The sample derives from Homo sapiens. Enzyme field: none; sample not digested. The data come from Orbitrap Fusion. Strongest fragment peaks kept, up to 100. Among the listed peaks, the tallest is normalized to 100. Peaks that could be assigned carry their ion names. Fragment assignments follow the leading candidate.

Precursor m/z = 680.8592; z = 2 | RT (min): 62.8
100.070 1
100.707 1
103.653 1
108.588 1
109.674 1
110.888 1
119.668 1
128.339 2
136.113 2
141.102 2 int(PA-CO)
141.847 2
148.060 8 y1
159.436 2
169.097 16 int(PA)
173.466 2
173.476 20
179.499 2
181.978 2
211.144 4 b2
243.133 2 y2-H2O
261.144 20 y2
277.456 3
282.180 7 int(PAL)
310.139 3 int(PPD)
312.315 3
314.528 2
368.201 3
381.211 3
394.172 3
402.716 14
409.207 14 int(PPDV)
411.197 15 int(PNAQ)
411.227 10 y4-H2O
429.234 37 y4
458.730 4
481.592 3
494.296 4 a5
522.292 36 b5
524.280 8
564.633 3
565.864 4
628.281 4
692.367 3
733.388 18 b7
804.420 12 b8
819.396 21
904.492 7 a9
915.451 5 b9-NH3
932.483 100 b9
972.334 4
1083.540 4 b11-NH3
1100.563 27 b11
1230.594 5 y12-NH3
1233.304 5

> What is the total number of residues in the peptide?
Residues: 13.

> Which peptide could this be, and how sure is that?
1. LPPDVPNAQPALE	near certain

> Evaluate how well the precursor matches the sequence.
Using the theoretical m/z of 680.8590, one obtains an error of +0.3 ppm.

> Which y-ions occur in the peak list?
y1, y2 and y4.

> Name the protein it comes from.
Complement decay-accelerating factor (CD55, P08174), residues 38 to 50.

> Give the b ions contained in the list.
b2, b5, b7, b8, b9 and b11.